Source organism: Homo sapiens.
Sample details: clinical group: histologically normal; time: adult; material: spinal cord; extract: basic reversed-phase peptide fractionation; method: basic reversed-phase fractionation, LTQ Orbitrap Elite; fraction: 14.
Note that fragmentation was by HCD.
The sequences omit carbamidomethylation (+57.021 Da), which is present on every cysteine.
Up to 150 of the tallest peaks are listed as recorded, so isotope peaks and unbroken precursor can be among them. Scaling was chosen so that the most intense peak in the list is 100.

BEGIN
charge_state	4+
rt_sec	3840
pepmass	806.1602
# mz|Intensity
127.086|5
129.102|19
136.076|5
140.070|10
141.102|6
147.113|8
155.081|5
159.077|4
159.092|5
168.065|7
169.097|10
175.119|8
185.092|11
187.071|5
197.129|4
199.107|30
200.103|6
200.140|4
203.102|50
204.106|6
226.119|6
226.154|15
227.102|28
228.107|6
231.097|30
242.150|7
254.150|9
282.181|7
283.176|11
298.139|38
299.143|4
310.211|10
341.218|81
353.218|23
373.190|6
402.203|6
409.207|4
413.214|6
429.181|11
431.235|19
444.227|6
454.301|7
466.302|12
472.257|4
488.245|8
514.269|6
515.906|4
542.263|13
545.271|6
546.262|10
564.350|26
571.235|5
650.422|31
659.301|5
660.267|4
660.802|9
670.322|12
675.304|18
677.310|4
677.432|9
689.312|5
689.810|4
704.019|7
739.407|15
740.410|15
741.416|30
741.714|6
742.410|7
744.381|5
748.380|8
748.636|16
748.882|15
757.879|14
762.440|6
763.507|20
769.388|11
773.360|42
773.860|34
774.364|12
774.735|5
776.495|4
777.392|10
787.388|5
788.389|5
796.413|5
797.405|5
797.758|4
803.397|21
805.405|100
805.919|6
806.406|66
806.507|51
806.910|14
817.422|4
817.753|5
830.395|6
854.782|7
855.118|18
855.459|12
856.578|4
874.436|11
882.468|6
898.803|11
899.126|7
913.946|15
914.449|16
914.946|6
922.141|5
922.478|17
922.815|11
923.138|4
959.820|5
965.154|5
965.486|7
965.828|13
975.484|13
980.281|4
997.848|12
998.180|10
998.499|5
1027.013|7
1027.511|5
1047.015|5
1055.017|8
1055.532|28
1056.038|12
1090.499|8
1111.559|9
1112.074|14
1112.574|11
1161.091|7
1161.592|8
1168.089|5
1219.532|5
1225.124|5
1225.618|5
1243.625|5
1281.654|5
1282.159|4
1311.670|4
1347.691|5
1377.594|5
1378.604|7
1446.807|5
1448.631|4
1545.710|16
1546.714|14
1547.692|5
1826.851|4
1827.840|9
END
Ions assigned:
175.12 → y1 +R
431.24 → y4 +AAN
546.26 → y5 +D
675.30 → y6 +E
803.40 → y7 +K
402.20 → y7++
874.44 → y8 +A
975.48 → y9 +T
488.25 → y9++
1090.50 → y10 +D
660.80 → y12++ +TE
689.31 → y13++ +G
1545.71 → y15 +PA
773.36 → y15++
515.91 → y15+++
913.95 → y18++ +PAL
1225.12 → y24++
854.78 → y25+++ +L
922.14 → y27+++ +AM
965.15 → y28+++ +E
748.38 → y29++++ +P
231.10 → b2 +TE
203.10 → a2
226.12 → int(PAG)
282.18 → int(PAL)
283.18 → int(GPK)
298.14 → int(PEA)
341.22 → int(LQV)
353.22 → int(ALPA)
373.19 → int(MLQ)
429.18 → int(PEAM)
444.23 → int(AMLQ)
454.30 → int(LQVL)
472.26 → int(MLQV)
542.26 → int(PEAML)
571.24 → int(PAGTED)
670.32 → int(PEAMLQ)
204.11 → a2 13C
299.14 → int(PEA) 13C
689.81 → y13++ 13C
748.64 → y29++++ 13C
748.88 → y29++++ 13C2
773.86 → y15++ 13C
774.36 → y15++ 13C2
855.12 → y25+++ 13C
855.46 → y25+++ 13C2
914.45 → y18++ 13C
914.95 → y18++ 13C2
922.48 → y27+++ 13C
922.82 → y27+++ 13C2
965.49 → y28+++ 13C
965.83 → y28+++ 13C2
1225.62 → y24++ 13C
1546.71 → y15 13C
Peptide call: TEPEAMLQVLGPKPALPAGTEDTAKEDAANR isolated at M+1
Chance of being right: 0.90
Modified residues: none
Formula: C137H226N38O49S
Protein match: Gelsolin (GSN, P06396)
Residues: 265-295
Protein's organism: Homo sapiens
Measured neutral mass: 3220.612 Da (M+1 peak)